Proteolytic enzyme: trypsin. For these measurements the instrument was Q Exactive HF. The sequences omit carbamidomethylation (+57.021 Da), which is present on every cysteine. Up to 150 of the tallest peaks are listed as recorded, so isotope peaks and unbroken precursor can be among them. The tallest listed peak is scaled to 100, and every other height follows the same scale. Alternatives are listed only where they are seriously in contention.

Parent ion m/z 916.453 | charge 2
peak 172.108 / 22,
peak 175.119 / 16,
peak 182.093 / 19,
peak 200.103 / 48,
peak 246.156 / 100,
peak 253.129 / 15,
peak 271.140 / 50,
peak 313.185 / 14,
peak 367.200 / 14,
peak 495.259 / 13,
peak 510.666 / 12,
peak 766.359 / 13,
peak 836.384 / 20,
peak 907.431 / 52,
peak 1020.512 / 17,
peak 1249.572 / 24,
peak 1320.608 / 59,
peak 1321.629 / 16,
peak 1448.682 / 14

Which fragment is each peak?
y1 +R at 175.119, y2 +A at 246.156, y8 at 836.384, y9 +A at 907.431, y10 +L at 1020.512, y12 +ND at 1249.572, y13 +A at 1320.608, y14 +Q at 1448.682, b2 +QA at 200.103, b3 +A at 271.140, b2-H2O at 182.093, b3-H2O at 253.129, b4-NH3 at 367.200, b5-NH3 at 495.259, a2 at 172.108, internal-ALQ at 313.185

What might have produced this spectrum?
QAALQANDLAAFGEADAR
Chance of being right: 0.99

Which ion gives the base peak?
m/z 246.156 is labelled y2, which refers to the last 2 residues (AR), charge 1+.

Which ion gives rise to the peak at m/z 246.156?
The peak at m/z 246.156 belongs to y2, i.e. the last 2 residues (AR), charge 1+.